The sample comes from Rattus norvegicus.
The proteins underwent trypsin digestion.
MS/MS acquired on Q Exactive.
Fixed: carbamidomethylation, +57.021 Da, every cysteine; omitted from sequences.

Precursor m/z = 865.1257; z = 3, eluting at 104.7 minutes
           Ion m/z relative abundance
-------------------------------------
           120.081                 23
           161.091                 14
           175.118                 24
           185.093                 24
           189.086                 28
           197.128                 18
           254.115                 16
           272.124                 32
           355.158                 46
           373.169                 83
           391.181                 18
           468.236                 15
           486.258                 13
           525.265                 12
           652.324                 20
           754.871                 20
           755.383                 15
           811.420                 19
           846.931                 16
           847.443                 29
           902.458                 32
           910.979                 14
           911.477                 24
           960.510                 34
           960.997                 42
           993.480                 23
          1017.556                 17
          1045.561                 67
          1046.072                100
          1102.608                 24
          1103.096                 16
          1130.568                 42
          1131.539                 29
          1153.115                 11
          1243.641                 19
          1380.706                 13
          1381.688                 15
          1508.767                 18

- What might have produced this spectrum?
  STTTIGLVQALGAHLHQNVFACVR
Est. probability: 0.99

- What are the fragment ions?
  * 120.081 = immonium F
* 161.091 = a2
* 175.118 = y1
* 189.086 = b2
* 272.124 = b3-H2O
* 373.169 = b4-H2O
* 391.181 = b4
* 486.258 = b5-H2O
* 652.324 = y5
* 754.871 = y13++
* 811.420 = y14++
* 846.931 = y15++
* 902.458 = y16-NH3++
* 910.979 = y16++
* 911.477 = y16++ 13C
* 960.510 = y17++
* 993.480 = y8
* 1045.561 = y19++
* 1130.568 = y9
* 1243.641 = y10
* 1380.706 = y11
* 1508.767 = y13

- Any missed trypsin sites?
  None.